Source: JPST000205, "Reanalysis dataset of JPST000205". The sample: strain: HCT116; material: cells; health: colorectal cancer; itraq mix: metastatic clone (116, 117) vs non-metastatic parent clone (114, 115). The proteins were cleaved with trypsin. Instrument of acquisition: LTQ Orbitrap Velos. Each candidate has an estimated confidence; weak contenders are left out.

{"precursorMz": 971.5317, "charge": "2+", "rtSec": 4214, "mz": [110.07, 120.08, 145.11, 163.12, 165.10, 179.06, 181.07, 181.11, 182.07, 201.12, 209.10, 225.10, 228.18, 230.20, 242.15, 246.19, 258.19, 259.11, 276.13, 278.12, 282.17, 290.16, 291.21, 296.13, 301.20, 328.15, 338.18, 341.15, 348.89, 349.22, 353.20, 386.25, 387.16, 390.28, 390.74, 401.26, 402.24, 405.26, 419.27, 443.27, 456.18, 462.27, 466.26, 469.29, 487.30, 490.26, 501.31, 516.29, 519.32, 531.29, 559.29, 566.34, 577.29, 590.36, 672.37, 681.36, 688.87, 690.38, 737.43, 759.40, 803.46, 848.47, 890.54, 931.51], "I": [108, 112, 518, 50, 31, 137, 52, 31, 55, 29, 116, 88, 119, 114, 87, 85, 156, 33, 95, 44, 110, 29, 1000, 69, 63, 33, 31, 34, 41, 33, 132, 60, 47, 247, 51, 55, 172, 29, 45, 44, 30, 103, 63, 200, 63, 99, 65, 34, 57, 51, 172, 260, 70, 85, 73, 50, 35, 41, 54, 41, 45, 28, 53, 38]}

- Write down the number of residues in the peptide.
  12 residues in total.

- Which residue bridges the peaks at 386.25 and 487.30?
  The residue matching the gap of 101.05 is threonine (T), residue mass 101.05.

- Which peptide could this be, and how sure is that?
  (+144.10)-LQTMK(+144.10)EELDFQK(+144.10) - 0.99

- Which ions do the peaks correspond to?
  120.08 imm. F; 145.11 tag ion; 230.20 a1; 258.19 b1; 291.21 y1; 386.25 b2; 401.26 y2-H2O; 402.24 y2-NH3; 419.27 y2; 469.29 b3-H2O; 487.30 b3; 531.29 K(+144.10)EE internal; 566.34 y3; 681.36 y4; 688.87 b9²⁺; 890.54 b5

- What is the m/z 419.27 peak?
  Assignment for m/z 419.27: y2, i.e. the last 2 residues (QK), charge 1+.

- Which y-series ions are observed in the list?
  y1, y2, y3 and y4.

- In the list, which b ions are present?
  b1, b2, b3, b5 and b9.

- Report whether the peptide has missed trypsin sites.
  1; cleavage was missed after K5.